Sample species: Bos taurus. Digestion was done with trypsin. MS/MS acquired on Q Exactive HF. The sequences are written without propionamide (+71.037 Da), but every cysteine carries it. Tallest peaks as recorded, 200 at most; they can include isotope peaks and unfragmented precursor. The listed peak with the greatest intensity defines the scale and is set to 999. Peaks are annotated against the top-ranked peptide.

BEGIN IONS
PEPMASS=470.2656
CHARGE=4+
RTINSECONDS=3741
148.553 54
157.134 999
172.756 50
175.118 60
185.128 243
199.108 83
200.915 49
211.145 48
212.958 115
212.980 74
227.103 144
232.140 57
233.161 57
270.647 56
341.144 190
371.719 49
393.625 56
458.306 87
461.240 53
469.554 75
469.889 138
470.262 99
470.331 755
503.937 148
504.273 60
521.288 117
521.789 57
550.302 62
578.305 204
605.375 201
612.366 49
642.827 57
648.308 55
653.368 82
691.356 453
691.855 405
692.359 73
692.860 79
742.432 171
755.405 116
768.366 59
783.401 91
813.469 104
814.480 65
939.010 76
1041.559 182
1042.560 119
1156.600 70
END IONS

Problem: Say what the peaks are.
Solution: 175.12 is y1 +R; 232.14 is y2 +G; 458.31 is y4 +LL; 605.38 is y5 +F; 742.43 is y6 +H; 371.72 is y6^2; 813.47 is y7 +A; 1041.56 is y9 +PM; 521.29 is y9^2; 578.31 is y10^2 +N; 642.83 is y11^2 +E; 691.36 is y12^2 +P; 461.24 is y12^3; 755.41 is y13^2 +K; 503.94 is y13^3; 185.13 is b2 +AI; 157.13 is a2; 470.26 is p^4; 199.11 is PE-CO internal; 227.10 is PE internal; 341.14 is PEN internal; 504.27 is y13^3+i; 521.79 is y9^2+i; 691.86 is y12^2+i; 692.36 is y12^2+2i; 692.86 is y12^2+3i; 1042.56 is y9+i

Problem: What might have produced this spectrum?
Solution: AIALKPENPMAHFLLGR (very high, 99%)